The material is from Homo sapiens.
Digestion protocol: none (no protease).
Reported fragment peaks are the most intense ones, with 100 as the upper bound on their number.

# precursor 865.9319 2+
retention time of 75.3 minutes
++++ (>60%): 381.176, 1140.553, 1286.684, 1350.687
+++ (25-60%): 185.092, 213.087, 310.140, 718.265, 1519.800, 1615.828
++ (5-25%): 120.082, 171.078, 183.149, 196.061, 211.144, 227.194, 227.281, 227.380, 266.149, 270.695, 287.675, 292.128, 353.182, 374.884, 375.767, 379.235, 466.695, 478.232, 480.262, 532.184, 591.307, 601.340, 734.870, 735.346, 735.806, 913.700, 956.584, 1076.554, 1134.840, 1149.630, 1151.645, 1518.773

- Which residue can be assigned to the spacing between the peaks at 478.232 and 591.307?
  The observed gap, 113.075, agrees with the residue mass of leucine or isoleucine (L/I), 113.084.

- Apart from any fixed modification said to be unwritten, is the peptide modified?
  Yes - oxidation on M14.

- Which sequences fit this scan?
  * DPPAPLPLVIWHGM(ox)GD	secure

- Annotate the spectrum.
  int PL-CO 183.149; a2+ 185.092; int PL 211.144; b2+ 213.087; int PPA 266.149; b3-H2O+ 292.128; b3+ 310.140; a4+ 353.182; int PAPL 379.235; b4+ 381.176; b5+ 478.232; y5+ 532.184; b6+ 591.307; y6+ 718.265; y10-CH4SO+ 1076.554; y10+ 1140.553; y12-CH4SO+ 1286.684; y12+ 1350.687; y14+ 1518.773; y15+ 1615.828

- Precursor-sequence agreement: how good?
  The theoretical m/z is 865.9322, which gives an error of -0.3 ppm.

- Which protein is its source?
  Palmitoyl-protein thioesterase 1 (PPT1, P50897), residues 28 to 43.

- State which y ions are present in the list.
  y5, y6, y10, y12, y14 and y15.

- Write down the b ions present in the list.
  b2, b3, b4, b5 and b6.